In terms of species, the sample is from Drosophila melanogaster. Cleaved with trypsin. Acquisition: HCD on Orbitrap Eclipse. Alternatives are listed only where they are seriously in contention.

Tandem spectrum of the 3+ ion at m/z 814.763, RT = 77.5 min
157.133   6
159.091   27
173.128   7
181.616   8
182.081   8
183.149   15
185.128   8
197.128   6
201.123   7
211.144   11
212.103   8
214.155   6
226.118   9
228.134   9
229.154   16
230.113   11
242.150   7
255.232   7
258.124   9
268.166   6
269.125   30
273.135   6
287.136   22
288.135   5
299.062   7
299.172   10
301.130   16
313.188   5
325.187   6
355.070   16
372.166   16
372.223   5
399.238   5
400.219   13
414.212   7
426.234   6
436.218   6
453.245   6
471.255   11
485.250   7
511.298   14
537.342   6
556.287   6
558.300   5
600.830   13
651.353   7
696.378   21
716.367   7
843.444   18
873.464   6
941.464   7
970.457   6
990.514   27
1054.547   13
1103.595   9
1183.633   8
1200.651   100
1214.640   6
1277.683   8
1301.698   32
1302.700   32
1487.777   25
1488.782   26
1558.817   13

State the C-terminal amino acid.
K, lysine.

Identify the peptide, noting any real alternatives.
GTQLALNWAWTPIFFGQHNIK (almost certain, 99%)

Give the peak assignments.
157.133 [internal-LA-CO]; 159.091 [immonium W]; 183.149 [internal-PI-CO]; 185.128 [internal-LA]; 211.144 [internal-PI]; 212.103 [internal-TQ-H2O]; 214.155 [internal-QL-CO]; 228.134 [internal-LN]; 230.113 [internal-TQ]; 242.150 [internal-QL]; 258.124 [internal-WA]; 269.125 [b3-H2O]; 273.135 [internal-NW-CO]; 287.136 [b3]; 288.135 [internal-WT]; 299.172 [internal-ALN]; 301.130 [internal-NW]; 313.188 [internal-QLA]; 372.166 [internal-NWA]; 372.223 [a4]; 400.219 [b4]; 414.212 [internal-LNW]; 453.245 [b5-H2O]; 471.255 [b5]; 485.250 [internal-ALNW]; 511.298 [y4]; 600.830 [y10^2]; 651.353 [y11^2]; 696.378 [y6]; 843.444 [y7]; 990.514 [y8]; 1103.595 [y9]; 1183.633 [y10-NH3]; 1200.651 [y10]; 1301.698 [y11]; 1302.700 [y11 isotope]; 1487.777 [y12]; 1488.782 [y12 isotope]; 1558.817 [y13]